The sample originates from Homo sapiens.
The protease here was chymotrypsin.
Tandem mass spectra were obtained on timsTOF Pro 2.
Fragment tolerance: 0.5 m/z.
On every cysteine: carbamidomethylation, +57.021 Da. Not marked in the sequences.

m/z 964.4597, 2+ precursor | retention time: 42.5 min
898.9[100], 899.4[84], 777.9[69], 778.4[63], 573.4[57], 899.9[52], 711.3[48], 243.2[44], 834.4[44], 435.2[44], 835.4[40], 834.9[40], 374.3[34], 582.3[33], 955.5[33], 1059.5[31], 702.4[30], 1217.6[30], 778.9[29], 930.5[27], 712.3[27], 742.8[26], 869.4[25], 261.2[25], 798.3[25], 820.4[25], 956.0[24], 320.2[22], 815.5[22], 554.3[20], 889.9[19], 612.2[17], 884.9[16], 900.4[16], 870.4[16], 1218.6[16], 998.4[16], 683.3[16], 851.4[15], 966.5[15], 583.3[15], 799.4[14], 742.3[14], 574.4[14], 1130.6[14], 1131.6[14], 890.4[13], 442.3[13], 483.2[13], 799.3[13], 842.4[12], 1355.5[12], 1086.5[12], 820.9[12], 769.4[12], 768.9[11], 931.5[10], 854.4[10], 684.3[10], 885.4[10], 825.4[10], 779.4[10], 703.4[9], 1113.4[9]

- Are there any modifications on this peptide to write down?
  No reportable modification.

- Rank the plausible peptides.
  GYVDFESAEDLEKALEL
Reliability: confident, 99%

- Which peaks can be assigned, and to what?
  243.2 y2-H2O
261.2 y2
320.2 b3
374.3 y3
435.2 b4
554.3 a5
573.4 y5
574.4 y5+i
582.3 b5
583.3 b5+i
683.3 a6
702.4 y6
703.4 y6+i
711.3 b6
712.3 b6+i
742.3 b13(2+)
777.9 b14(2+)
798.3 b7
799.3 b7+i
815.5 y7
834.4 b15(2+)
851.4 b8-H2O
854.4 y15(2+)
869.4 b8
870.4 b8+i
898.9 b16(2+)
930.5 y8
931.5 y8+i
955.5 prec-H2O(2+)
998.4 b9
1059.5 y9
1113.4 b10
1130.6 y10
1217.6 y11
1218.6 y11+i
1355.5 b12

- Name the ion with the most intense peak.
  The ion observed at m/z 898.9 is b16(2+). It represents the first 16 residues (GYVDFESAEDLEKALE), charge 2+.

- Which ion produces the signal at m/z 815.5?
  The peak at m/z 815.5 belongs to y7, i.e. the last 7 residues (LEKALEL), charge 1+.

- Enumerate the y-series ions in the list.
  y2, y3, y5, y6, y7, y8, y9, y10, y11 and y15.